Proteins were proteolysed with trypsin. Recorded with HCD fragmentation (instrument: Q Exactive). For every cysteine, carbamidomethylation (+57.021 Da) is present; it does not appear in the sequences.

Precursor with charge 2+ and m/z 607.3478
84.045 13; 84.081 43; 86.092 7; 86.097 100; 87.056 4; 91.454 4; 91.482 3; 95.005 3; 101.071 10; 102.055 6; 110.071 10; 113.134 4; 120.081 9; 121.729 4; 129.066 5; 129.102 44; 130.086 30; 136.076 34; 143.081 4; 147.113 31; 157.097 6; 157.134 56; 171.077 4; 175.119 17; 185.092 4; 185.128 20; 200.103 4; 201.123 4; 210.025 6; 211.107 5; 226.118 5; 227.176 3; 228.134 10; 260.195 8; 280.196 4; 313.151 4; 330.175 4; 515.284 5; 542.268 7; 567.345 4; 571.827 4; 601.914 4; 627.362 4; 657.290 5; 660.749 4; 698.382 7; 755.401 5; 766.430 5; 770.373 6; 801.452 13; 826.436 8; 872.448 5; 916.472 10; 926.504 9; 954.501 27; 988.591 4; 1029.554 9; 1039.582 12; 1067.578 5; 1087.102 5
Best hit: ALLDARDAQIK (possible, 50%); alternatively AILDARDAQIK (possible, 50%)
The sequence fits with Ile and with Leu.
Matched peaks for the leading candidate:
mz,ion
86.097,imm L/I
157.134,a2
129.102,y1-H2O
84.081,imm K-NH3
147.113,y1
130.086,y1-NH3
954.501,b9
185.128,b2
801.452,y7
84.045,imm Q-NH3
1039.582,a10
101.071,imm Q
916.472,y8
1029.554,y9
926.504,a9
826.436,b8
260.195,y2
755.401,b7
1067.578,b10
515.284,y9 2+
200.103,internal AQ
571.827,y10 2+
227.176,internal LL